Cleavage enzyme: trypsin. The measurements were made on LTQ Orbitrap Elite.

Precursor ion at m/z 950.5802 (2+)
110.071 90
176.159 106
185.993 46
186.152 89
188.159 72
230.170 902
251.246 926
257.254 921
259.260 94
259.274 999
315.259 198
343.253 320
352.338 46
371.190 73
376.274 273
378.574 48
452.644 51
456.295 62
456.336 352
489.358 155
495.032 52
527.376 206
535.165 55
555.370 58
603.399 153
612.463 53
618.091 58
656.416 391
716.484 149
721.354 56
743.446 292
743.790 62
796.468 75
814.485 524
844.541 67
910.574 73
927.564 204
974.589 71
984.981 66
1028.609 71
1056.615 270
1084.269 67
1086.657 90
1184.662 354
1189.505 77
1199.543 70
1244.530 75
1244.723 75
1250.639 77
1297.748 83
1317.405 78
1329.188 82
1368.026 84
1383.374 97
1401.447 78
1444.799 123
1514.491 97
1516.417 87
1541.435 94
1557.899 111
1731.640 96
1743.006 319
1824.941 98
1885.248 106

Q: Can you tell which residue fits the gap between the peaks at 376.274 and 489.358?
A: Gap: 113.084 | Match: leucine or isoleucine (L/I) | Residue mass: 113.084

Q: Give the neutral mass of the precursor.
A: Taking the proton mass 1.00728 off the m/z and then multiplying by 2 gives 1899.146 Da.

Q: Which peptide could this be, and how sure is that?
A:
- [TMT6plex]-LLAESALEQLNLK[TMT6plex] (0.99)

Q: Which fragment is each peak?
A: 230.170 [cleaved tag]; 315.259 [a1]; 343.253 [b1]; 371.190 [int(LEQ)]; 376.274 [y1]; 456.336 [b2]; 489.358 [y2]; 527.376 [b3]; 603.399 [y3]; 656.416 [b4]; 716.484 [y4]; 743.446 [b5]; 796.468 [b6-H2O]; 814.485 [b6]; 844.541 [y5]; 927.564 [b7]; 1028.609 [a8]; 1056.615 [b8]; 1086.657 [y7]; 1184.662 [b9]; 1244.723 [y9]; 1297.748 [b10]; 1444.799 [y11]; 1557.899 [y12]

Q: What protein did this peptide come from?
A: WD repeat-containing protein 35 (MGAL_10B057887, A0A8B6BT49), residues 696 to 708.

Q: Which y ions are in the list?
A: y1, y2, y3, y4, y5, y7, y9, y11 and y12.